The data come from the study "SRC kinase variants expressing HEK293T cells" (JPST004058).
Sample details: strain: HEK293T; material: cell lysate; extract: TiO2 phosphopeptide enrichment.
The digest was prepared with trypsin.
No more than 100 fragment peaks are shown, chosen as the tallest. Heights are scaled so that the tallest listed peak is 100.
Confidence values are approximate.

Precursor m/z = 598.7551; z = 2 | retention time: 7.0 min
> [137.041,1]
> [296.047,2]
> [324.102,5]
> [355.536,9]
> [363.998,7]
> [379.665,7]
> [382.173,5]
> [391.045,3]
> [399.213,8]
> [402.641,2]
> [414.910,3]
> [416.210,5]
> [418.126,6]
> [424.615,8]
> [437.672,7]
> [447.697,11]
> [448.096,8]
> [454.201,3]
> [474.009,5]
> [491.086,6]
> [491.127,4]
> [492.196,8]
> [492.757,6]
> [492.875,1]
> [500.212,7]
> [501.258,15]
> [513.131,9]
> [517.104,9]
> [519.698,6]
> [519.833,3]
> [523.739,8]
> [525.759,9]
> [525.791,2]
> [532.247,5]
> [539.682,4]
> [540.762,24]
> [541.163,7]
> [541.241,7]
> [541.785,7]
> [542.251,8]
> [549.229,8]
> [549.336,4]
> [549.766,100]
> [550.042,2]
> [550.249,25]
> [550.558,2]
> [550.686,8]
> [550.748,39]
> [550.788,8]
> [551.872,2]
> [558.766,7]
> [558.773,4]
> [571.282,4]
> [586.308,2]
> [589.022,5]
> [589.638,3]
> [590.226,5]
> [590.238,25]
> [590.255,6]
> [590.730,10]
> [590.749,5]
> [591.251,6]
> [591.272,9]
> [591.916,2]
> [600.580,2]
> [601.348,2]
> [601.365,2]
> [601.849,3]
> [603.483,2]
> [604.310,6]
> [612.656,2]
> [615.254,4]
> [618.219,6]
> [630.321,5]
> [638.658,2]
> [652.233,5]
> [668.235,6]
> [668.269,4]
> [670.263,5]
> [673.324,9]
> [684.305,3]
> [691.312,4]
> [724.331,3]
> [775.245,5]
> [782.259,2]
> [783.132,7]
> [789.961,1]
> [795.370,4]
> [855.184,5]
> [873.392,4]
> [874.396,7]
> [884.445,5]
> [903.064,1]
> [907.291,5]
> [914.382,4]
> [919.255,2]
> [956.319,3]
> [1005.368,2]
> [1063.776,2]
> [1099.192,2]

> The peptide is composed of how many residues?
Residue count: 11.

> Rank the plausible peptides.
RS[Phospho]AEGSPGAER
Confidence: 0.90
Other candidates: n/a

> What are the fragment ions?
324.102,b2
549.766,precursor-H3PO4^2+
590.238,precursor-NH3^2+
668.235,b6
673.324,y7
724.331,b8-H3PO4
795.370,b9-H3PO4
873.392,y9
1005.368,b10-NH3

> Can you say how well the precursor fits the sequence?
Calculated m/z: 598.7564; error: -2.2 ppm.

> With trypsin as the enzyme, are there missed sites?
missed=1; after R1.

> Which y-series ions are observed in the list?
y7 and y9.

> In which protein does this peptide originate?
A-kinase anchor protein 5 (AKAP5, P24588), residues 17 to 27.